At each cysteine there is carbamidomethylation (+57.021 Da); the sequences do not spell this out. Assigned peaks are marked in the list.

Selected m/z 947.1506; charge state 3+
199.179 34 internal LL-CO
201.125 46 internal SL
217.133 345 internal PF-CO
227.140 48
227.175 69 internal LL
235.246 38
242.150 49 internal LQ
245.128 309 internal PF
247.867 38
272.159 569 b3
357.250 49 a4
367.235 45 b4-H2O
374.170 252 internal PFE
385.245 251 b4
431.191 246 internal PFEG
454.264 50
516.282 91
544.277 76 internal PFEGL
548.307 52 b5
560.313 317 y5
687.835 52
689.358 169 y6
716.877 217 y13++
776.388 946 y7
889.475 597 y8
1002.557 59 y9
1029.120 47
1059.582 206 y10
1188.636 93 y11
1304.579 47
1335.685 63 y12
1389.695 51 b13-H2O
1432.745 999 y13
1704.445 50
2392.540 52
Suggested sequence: SALLYDSLQTESVPFEGLLSEGNTIR
Estimated probability: 0.90
Modified residues: none; Molecular formula: C125H199N31O44; Monoisotopic mass: 2838.4287 Da; Explained intensity: 92%; Bonds covered: 12 of 25; Source protein: Seizure 6-like protein (SEZ6L, Q9BYH1); Protein positions: 516-541; Protein's organism: Homo sapiens; Order not fixed by the main ion series: S1-L3, D6-V13, G22-R26

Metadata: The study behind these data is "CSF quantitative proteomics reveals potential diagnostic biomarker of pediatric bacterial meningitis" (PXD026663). Sample origin: Homo sapiens. Sample details: material: cerebrospinal fluid. Proteins were digested with trypsin. Instrument for these spectra: Q Exactive. The peak lists were processed by MaxQuant, which moves fragments of known charge to their 1+ m/z.